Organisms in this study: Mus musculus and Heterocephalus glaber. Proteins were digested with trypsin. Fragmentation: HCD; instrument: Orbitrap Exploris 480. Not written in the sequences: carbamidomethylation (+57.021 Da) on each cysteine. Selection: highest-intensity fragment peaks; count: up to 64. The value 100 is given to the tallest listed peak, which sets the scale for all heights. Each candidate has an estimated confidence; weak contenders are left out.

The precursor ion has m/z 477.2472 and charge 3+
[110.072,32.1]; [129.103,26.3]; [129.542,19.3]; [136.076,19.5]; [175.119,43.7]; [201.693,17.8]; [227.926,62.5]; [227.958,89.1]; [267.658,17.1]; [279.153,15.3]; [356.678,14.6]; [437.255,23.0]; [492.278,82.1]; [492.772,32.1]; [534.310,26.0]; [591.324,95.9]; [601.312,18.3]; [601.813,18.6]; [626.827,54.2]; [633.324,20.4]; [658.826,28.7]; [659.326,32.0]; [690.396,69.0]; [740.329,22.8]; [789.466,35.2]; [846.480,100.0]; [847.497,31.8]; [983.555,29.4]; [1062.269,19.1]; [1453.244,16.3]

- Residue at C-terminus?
  Arginine, R.

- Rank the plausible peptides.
  IDAM(ox)HGVVGPYVR
Estimated confidence: confident, 99%

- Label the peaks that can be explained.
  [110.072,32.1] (imm. H); [129.103,26.3] (none); [129.542,19.3] (none); [136.076,19.5] (imm. Y); [175.119,43.7] (y1); [201.693,17.8] (none); [227.926,62.5] (none); [227.958,89.1] (none); [267.658,17.1] (y4^2+); [279.153,15.3] (none); [356.678,14.6] (none); [437.255,23.0] (y3); [492.278,82.1] (y9^2+); [492.772,32.1] (none); [534.310,26.0] (y4); [591.324,95.9] (y5); [601.312,18.3] (y11^2+); [601.813,18.6] (y11^2+ 13C); [626.827,54.2] (y12-CH4SO^2+); [633.324,20.4] (none); [658.826,28.7] (y12^2+); [659.326,32.0] (y12^2+ 13C); [690.396,69.0] (y6); [740.329,22.8] (b7); [789.466,35.2] (y7); [846.480,100.0] (y8); [847.497,31.8] (none); [983.555,29.4] (y9); [1062.269,19.1] (none); [1453.244,16.3] (none)

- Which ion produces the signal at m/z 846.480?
  The peak at m/z 846.480 is the ion y8, which here means the last 8 residues (GVVGPYVR), charge 1+.

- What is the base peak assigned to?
  You are looking at y8 at m/z 846.480, which corresponds to the last 8 residues (GVVGPYVR), charge 1+.

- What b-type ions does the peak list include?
  b7.

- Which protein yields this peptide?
  Phosphoglucomutase-1 (GW7_01507, G5BSN2, Heterocephalus glaber), residues 363 to 375 (not unique: other genes encoding it, 1).